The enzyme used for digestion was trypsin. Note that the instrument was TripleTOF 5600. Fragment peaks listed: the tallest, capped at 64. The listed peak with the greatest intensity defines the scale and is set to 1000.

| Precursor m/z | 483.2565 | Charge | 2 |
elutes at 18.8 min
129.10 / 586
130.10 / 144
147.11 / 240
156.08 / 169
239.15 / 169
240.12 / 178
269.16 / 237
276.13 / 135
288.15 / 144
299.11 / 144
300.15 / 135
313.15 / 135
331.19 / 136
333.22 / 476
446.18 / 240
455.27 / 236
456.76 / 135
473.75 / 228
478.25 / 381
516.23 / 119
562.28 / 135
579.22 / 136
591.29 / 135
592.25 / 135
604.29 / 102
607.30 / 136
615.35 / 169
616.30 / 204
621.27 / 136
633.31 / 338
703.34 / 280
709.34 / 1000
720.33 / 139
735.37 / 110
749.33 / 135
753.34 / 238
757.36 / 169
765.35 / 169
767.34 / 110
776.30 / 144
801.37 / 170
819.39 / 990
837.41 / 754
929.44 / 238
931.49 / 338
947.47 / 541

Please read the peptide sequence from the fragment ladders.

With a charge of 2+, the precursor at m/z 483.2565 amounts to 964.498 Da as a neutral molecule.

y ions read from the C-terminal end; the starting point is water plus a proton (19.018):
y1 147.11: +128.09 = K
y3 333.22: +186.11 = perhaps S + V (order unknown)
y5 562.28: +229.06 = perhaps D + N (order unknown)
y6 709.34: +147.06 = F
y7 837.41: +128.07 = Q
The whole peptide (MH+) lies 128.10 above the last y ion, matching K

Stepping through the b ions from the N-terminus, beginning from a proton (1.007):
b? 633.31: +632.30 = an unread stretch
b? 720.33: +87.02 = S
b? 819.39: +99.06 = V
Gap from the last b ion to MH+ - H2O: 128.11 = K

Partial sequence: KQF[229.06]SVK.

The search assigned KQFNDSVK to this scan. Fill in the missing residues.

229.06: ND, 229.070 by calculation
The peptide's calculated mass is 964.498 Da.

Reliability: confident
Fragment assignments: {"y1-18": 129.10, "y1": 147.11, "b2-18": 239.15, "y3": 333.22, "y5": 562.28, "b5": 633.31, "y6": 709.34, "b6": 720.33, "b7": 819.39, "y7": 837.41}